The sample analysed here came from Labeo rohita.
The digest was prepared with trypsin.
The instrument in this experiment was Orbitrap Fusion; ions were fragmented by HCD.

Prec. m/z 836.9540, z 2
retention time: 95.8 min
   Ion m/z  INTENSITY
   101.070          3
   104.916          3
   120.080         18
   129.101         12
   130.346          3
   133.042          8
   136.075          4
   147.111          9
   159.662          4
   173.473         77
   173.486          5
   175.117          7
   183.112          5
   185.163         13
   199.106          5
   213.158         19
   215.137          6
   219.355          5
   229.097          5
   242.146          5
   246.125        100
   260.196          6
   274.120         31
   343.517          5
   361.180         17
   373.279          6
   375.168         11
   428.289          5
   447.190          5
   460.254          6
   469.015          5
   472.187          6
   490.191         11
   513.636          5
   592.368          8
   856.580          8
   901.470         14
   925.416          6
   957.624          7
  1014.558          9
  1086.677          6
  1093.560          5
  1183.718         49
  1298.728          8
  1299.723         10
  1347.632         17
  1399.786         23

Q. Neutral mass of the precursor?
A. 1671.893 Da, from (m/z − 1.00728) × 2.

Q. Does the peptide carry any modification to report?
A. Yes. Modification list: carbamidomethylation on C1.

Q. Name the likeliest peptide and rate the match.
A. {"C[Carbamidomethyl]ITDPETGLSLLLLK": "fairly confident, 90%"}

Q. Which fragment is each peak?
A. y1-H2O (129.101), a1 (133.042), y1 (147.111), int(IT) (215.137), a2 (246.125), y2 (260.196), b2 (274.120), y3 (373.279), b3 (375.168), b4-H2O (472.187), b4 (490.191), y11^2 (592.368), y8 (856.580), y9 (957.624), y10 (1086.677), y11 (1183.718), y12 (1298.728), y12+i (1299.723), y13 (1399.786)

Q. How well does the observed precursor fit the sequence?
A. -10.9 ppm, based on a calculated m/z of 836.9631.